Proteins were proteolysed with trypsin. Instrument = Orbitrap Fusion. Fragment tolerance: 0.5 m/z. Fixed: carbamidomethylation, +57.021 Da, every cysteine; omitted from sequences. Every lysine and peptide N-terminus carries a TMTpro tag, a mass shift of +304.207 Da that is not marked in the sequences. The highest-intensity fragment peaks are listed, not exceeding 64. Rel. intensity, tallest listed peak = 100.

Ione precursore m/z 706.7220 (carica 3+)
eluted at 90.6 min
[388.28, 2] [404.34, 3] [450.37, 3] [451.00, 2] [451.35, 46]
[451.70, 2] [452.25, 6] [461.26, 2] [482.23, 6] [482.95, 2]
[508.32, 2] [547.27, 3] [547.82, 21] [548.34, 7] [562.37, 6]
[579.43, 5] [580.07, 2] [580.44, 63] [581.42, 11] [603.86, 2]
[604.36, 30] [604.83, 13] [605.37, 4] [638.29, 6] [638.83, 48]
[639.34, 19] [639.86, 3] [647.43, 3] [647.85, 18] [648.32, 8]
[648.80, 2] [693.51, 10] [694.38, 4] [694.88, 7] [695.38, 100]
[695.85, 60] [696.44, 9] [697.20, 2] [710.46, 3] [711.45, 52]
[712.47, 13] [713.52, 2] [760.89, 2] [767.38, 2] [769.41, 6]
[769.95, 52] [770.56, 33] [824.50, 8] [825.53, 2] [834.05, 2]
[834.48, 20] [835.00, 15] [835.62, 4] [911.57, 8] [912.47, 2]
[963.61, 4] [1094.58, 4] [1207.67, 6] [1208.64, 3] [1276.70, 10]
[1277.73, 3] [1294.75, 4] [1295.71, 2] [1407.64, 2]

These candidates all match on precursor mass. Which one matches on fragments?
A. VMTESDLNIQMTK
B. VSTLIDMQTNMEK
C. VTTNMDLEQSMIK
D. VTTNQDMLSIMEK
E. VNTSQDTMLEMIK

D; VTTNQDMLSIMEK. The counts of b and y ions that match are 2 for A, 6 for B, 4 for C, 11 for D and 6 for E.

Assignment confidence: very high, 99%
Matched peaks:
b1	404.34
y1	451.35
b6++	482.23
b7++	547.82
y2-H2O	562.37
y2	580.44
y2 iso1	581.42
b8++	604.36
b9-H2O++	638.83
b9++	647.85
y3-H2O	693.51
b10-H2O++	695.38
y3	711.45
y3 iso1	712.47
b11++	769.95
y4	824.50
b12++	834.48
y5	911.57
y5 iso1	912.47
b6	963.61
b7	1094.58
b8	1207.67
b8 iso1	1208.64
b9-H2O	1276.70
b9-H2O iso1	1277.73
b9	1294.75
b9 iso1	1295.71